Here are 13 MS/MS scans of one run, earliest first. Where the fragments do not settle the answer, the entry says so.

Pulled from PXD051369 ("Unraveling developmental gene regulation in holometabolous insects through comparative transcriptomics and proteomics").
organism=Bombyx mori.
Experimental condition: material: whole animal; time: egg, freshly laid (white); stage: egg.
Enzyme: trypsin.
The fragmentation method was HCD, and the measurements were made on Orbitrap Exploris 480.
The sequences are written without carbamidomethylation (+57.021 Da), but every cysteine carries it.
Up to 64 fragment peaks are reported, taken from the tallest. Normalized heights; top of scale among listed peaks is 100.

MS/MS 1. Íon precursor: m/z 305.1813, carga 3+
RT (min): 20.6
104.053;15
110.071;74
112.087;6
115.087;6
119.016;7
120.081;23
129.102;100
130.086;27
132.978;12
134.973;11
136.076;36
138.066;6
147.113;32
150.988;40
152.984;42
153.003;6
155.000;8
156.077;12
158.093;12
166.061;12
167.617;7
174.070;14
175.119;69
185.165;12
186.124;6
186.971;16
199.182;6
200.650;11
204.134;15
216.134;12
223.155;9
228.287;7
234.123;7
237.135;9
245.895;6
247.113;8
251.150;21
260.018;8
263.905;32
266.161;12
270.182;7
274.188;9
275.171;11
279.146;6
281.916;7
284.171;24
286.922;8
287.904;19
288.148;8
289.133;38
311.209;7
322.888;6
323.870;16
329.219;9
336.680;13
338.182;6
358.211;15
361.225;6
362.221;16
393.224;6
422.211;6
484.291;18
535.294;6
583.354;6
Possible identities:
* KIHIM[Oxidation]AGK, confident, 99%
Labelled peaks: 104.053: immonium M | 110.071: immonium H | 129.102: y1-18 | 130.086: y1-17 | 147.113: y1 | 186.124: y2-18 | 204.134: y2 | 275.171: y3 | 336.680: y6^2+ | 358.211: y4-64 | 361.225: y7-64^2+ | 362.221: b3-17 | 393.224: y7^2+ | 422.211: y4 | 535.294: y5

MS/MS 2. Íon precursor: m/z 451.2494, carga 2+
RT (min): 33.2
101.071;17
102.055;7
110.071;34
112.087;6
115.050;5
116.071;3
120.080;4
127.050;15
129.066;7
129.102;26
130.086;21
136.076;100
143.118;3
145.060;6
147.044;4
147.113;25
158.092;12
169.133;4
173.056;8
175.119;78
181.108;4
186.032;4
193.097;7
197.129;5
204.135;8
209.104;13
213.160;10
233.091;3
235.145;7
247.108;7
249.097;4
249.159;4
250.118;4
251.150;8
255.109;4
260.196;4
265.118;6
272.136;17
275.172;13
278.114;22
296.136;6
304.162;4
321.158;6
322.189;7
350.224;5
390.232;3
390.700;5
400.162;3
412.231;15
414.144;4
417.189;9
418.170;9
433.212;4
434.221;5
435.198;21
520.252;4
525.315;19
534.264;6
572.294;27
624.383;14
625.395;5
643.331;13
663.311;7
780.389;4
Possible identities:
* GGYVLHAGK, confident, 99%
Labelled peaks: 110.071: immonium H | 115.050: b2 | 129.102: y1-18 | 130.086: y1-17 | 136.076: immonium Y | 147.113: y1 | 204.135: y2 | 250.118: a3 | 275.172: y3 | 278.114: b3 | 322.189: LHA internal | 412.231: y4 | 525.315: y5 | 624.383: y6

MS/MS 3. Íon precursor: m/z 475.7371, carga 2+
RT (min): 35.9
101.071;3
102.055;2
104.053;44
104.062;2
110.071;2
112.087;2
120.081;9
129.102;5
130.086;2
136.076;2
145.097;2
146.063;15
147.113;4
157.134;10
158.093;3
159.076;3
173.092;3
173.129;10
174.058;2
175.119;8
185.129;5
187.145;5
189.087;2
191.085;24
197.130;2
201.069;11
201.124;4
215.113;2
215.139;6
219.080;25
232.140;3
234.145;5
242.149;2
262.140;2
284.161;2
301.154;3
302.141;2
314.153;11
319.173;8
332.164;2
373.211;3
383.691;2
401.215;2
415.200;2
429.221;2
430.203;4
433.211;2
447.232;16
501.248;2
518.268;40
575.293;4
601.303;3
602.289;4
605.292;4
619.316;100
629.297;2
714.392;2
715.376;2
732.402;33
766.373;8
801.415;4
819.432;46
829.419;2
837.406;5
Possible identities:
* MSITAQSGR, fairly confident, 90%
Labelled peaks: 101.071: immonium Q | 104.053: immonium M | 112.087: immonium R-17 | 145.097: TA-28 internal | 158.093: y1-17 | 173.092: TA internal | 173.129: SI-28 internal | 175.119: y1 | 187.145: IT-28 internal | 191.085: a2 | 197.130: IT-18 internal | 201.069: b2-18 | 201.124: SI internal | 215.113: y2-17 | 215.139: IT internal | 219.080: b2 | 232.140: y2 | 301.154: y6-18^2+ | 314.153: b3-18 | 319.173: y3 | 332.164: b3 | 373.211: SITA internal | 401.215: y8-18^2+ | 415.200: b4-18 | 429.221: y4-18 | 430.203: y4-17 | 433.211: b4 | 447.232: y4 | 518.268: y5 | 601.303: y6-18 | 602.289: y6-17 | 619.316: y6 | 714.392: y7-18 | 715.376: y7-17 | 732.402: y7 | 801.415: y8-18 | 819.432: y8

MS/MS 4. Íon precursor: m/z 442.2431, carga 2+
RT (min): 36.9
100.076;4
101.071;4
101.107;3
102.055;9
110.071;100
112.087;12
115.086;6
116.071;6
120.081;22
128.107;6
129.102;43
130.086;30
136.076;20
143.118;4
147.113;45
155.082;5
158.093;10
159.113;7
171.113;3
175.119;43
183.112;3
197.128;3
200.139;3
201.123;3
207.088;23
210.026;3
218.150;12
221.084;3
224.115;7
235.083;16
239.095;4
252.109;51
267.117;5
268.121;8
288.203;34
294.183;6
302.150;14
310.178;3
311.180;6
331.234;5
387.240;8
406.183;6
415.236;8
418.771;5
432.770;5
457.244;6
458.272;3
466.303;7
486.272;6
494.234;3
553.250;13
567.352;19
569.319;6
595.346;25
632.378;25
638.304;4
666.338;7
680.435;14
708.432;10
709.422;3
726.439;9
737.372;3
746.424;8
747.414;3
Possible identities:
* HNPGFLAK, confident, 99%
Labelled peaks: 101.107: immonium K | 110.071: immonium H | 120.081: immonium F | 129.102: y1-18 | 130.086: y1-17 | 147.113: y1 | 155.082: PG internal | 200.139: y2-18 | 201.123: y2-17 | 218.150: y2 | 224.115: a2 | 235.083: b2-17 | 252.109: b2 | 268.121: b5-18^2+ | 302.150: PGF internal | 331.234: y3 | 406.183: b4 | 415.236: PGFL internal | 486.272: PGFLA internal | 553.250: b5 | 632.378: y6 | 666.338: b6 | 737.372: b7 | 746.424: y7

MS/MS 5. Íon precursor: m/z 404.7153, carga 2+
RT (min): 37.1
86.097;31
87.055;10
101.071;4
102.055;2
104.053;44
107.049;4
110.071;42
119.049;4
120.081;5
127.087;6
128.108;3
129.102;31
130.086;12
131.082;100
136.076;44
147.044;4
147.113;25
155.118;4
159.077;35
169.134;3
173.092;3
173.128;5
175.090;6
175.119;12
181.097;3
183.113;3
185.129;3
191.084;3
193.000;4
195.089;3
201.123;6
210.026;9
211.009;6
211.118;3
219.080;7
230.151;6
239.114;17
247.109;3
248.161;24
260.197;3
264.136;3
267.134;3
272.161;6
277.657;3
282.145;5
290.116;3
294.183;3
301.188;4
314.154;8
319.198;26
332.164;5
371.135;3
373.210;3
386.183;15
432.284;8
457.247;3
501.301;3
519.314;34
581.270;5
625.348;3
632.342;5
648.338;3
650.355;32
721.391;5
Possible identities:
* SAMSIATK, confident, 99%
Labelled peaks: 86.097: immonium L/I | 104.053: immonium M | 129.102: y1-18 | 130.086: y1-17 | 131.082: a2 | 147.113: y1 | 159.077: b2 | 173.092: AT internal | 173.128: SI-28 internal | 183.113: SI-18 internal | 185.129: IA internal | 191.084: MS-28 internal | 201.123: SI internal | 219.080: MS internal | 230.151: y2-18 | 248.161: y2 | 272.161: SIA internal | 290.116: b3 | 301.188: y3-18 | 314.154: MSI-18 internal | 319.198: y3 | 332.164: MSI internal | 373.210: SIAT internal | 432.284: y4 | 501.301: y5-18 | 519.314: y5 | 632.342: y6-18 | 650.355: y6 | 721.391: y7

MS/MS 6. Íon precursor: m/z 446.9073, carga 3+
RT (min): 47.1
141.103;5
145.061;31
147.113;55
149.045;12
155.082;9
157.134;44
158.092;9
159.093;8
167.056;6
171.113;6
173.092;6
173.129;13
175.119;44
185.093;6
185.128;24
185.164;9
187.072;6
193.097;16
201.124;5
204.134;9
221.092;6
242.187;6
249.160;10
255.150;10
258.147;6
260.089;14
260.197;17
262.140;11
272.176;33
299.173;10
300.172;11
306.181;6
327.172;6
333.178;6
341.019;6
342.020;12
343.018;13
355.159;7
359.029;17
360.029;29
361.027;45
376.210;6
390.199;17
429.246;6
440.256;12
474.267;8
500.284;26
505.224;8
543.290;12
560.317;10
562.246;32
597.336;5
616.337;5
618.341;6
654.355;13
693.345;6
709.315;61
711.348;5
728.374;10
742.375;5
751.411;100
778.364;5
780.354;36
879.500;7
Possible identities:
* SGDSIKPGPPLDR, confident, 99%
Labelled peaks: 145.061: b2 | 158.092: y1-17 | 175.119: y1 | 260.089: b3 | 299.173: y5^2+ | 376.210: y7^2+ | 440.256: y8^2+ | 500.284: y4 | 597.336: y5 | 654.355: y6 | 742.375: b8 | 751.411: y7 | 879.500: y8

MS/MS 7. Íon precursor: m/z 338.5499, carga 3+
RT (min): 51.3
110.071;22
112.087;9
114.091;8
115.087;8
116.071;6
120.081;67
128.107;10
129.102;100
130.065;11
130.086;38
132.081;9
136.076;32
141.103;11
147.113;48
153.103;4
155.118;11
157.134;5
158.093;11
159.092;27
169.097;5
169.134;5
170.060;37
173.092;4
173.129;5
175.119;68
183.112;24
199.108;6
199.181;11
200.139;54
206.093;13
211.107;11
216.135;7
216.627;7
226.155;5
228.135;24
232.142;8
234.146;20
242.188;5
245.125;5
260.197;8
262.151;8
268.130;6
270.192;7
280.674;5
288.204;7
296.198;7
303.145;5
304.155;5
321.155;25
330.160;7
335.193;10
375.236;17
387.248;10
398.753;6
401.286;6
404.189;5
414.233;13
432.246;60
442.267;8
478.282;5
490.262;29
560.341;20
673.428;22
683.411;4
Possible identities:
* LNILKPTSK, confident, 99%
Labelled peaks: 129.102: y1-18 | 130.086: y1-17 | 147.113: y1 | 200.139: a2 | 211.107: b2-17 | 216.135: y2-18 | 216.627: y4^2+ | 228.135: b2 | 234.146: y2 | 280.674: y5^2+ | 335.193: y3 | 414.233: y4-18 | 432.246: y4 | 442.267: y8-17^2+ | 560.341: y5 | 673.428: y6

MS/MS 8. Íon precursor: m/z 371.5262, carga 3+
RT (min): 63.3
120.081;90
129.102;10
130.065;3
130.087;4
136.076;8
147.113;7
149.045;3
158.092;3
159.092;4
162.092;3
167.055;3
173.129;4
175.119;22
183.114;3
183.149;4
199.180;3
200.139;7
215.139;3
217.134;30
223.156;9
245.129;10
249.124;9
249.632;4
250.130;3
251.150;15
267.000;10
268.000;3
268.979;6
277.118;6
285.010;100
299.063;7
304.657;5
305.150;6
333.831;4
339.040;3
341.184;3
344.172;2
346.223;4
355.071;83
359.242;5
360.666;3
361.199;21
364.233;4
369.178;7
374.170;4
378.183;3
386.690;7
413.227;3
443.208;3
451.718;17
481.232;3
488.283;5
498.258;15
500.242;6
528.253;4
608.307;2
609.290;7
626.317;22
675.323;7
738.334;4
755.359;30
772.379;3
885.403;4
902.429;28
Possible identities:
* LPFEQHWR, confident, 99%
Labelled peaks: 120.081: immonium F | 158.092: y1-17 | 159.092: immonium W | 175.119: y1 | 183.149: a2 | 217.134: PF-28 internal | 245.129: PF internal | 249.124: FE-28 internal | 249.632: y3^2+ | 277.118: FE internal | 305.150: y4-17^2+ | 333.831: y7^3+ | 344.172: y2-17 | 361.199: y2 | 369.178: y5-18^2+ | 374.170: PFE internal | 378.183: y5^2+ | 443.208: y6-17^2+ | 451.718: y6^2+ | 481.232: y3-17 | 498.258: y3 | 500.242: y7^2+ | 608.307: y4-18 | 609.290: y4-17 | 626.317: y4 | 738.334: y5-17 | 755.359: y5 | 885.403: y6-17 | 902.429: y6

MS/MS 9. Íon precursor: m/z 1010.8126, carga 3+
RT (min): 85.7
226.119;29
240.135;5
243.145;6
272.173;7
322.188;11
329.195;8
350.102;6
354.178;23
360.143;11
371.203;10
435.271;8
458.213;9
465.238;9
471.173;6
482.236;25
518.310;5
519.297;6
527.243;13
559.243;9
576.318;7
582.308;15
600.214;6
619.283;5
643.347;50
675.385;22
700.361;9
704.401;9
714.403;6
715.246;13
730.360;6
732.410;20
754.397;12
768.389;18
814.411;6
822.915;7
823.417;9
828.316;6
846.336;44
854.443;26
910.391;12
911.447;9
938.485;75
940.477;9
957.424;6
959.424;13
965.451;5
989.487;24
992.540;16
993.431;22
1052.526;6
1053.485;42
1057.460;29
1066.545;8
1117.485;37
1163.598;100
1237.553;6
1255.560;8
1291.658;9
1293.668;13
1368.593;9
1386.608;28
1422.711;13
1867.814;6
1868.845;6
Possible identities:
* APDTASTHEFPTMPGAQQPQPSPAAWGPR, fairly confident, 90%
Labelled peaks: 226.119: PGA internal | 240.135: PAA internal | 272.173: y2 | 329.195: y3 | 354.178: QQP internal | 482.236: QQPQ internal | 582.308: y11^2+ | 619.283: b12-18^2+ | 754.397: y7 | 814.411: y16-17^2+ | 822.915: y16^2+ | 823.417: y8-18 | 910.391: b9 | 938.485: y9 | 1057.460: b10 | 1066.545: y10 | 1163.598: y11 | 1237.553: b12-18 | 1255.560: b12 | 1291.658: y12 | 1368.593: b13-18 | 1386.608: b13 | 1867.814: b18

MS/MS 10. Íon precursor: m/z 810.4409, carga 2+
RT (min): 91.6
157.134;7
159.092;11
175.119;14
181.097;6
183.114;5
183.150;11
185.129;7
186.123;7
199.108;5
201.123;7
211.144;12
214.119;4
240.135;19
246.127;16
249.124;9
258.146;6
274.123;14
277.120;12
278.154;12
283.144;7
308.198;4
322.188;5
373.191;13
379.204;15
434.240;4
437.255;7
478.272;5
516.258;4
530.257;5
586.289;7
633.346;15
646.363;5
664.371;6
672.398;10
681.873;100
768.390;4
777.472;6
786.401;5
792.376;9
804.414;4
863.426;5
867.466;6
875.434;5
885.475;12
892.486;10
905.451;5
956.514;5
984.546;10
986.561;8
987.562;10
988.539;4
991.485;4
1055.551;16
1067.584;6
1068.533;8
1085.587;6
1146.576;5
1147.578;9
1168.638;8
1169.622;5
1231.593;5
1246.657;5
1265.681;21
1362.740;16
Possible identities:
* KEPPLYDLSVVTMK, confident, 99%
Labelled peaks: 183.114: LS-18 internal | 183.150: PL-28 internal | 201.123: LS internal | 211.144: PL internal | 240.135: b2-18 | 258.146: b2 | 278.154: y2 | 308.198: PPL internal | 379.204: y3 | 434.240: b4-18 | 478.272: y4 | 586.289: PPLYD internal | 633.346: y11^2+ | 646.363: y6-18 | 664.371: y6 | 681.873: y12^2+ | 892.486: y8 | 956.514: b8 | 1055.551: y9 | 1168.638: y10 | 1265.681: y11 | 1362.740: y12

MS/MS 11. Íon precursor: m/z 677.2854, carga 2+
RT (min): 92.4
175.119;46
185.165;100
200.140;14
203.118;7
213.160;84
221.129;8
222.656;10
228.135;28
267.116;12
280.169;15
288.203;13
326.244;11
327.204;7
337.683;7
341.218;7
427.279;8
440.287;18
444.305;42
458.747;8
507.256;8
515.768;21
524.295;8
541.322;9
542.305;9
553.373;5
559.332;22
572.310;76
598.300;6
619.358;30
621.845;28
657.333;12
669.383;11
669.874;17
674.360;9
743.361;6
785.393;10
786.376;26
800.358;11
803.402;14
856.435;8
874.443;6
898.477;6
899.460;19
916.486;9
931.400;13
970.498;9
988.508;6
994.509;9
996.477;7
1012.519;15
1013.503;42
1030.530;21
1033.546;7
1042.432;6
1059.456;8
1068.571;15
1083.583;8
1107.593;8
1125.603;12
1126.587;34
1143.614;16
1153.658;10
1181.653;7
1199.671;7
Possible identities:
* M[Oxidation]FQMSDEFFR, fairly confident, 90%
Labelled peaks: 175.119: y1 | 267.116: a2 | 598.300: y4 | 800.358: y6 | 931.400: y7 | 1042.432: y8-17 | 1059.456: y8

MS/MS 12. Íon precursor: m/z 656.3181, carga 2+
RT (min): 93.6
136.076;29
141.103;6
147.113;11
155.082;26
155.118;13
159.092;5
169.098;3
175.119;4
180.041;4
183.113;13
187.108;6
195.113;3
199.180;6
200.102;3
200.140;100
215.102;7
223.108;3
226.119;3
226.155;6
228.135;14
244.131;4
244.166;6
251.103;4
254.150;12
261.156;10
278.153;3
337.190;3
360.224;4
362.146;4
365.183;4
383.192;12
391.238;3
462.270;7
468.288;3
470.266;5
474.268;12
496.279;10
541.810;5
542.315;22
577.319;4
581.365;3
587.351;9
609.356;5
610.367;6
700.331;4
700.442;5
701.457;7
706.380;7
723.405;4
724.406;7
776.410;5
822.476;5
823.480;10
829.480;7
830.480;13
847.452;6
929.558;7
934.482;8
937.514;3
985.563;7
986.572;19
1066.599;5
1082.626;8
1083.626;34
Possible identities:
* VDYSAAQWLMK, fairly confident, 90%
Labelled peaks: 136.076: immonium Y | 147.113: y1 | 159.092: immonium W | 187.108: a2 | 215.102: b2 | 278.153: y2 | 391.238: y3 | 577.319: y4 | 776.410: y6 | 847.452: y7 | 934.482: y8

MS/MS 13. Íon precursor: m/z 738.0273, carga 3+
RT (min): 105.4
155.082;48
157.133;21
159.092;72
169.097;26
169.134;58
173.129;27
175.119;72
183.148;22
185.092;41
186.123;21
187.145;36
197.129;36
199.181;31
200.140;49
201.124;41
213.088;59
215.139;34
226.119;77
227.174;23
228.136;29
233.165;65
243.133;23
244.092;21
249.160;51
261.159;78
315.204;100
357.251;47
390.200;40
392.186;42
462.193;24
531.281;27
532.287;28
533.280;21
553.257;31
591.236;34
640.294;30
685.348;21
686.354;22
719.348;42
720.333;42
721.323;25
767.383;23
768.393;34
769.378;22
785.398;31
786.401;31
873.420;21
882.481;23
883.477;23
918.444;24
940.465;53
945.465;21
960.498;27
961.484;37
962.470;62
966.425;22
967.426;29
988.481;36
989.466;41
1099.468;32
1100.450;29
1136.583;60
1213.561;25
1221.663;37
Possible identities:
* LYDLSSANPDPVTTFEDISK, tentative, 60%
Labelled peaks: 249.160: a2 | 392.186: b3 | 767.383: y14^2+ | 940.465: y8 | 1136.583: y10